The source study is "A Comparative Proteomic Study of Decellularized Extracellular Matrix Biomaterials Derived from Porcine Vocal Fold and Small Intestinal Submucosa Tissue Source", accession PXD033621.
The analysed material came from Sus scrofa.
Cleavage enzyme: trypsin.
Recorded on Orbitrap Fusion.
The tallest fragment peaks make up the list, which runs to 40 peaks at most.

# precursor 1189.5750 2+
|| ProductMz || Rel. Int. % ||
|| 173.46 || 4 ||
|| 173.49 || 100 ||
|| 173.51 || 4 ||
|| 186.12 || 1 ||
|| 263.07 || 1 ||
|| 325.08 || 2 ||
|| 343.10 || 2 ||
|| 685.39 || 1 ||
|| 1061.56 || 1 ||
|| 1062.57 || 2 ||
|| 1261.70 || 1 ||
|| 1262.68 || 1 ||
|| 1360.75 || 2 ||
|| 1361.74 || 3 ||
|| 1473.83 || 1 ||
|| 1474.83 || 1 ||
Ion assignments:
343.10 → y(2)
685.39 → b(7)
1061.56 → b(10)
1261.70 → b(12)
1360.75 → b(13)
1473.83 → b(14)
325.08 → y(2)-H2O
1062.57 → b(10) isotope
1474.83 → b(14) isotope
Candidate peptides:
* STGKPTLYNVSLVLSDTASTC(cm)Y: 0.90
Modifications: carboxymethylation on C21
Calculated monoisotopic mass: 2377.1359 Da
Matched intensity: 10%
Bonds covered: 6 of 21
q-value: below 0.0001
Observed mass: 2377.135 Da
Order taken from the database: S1-L7, Y8-V10, S11-L12, S15-T20, C21-Y22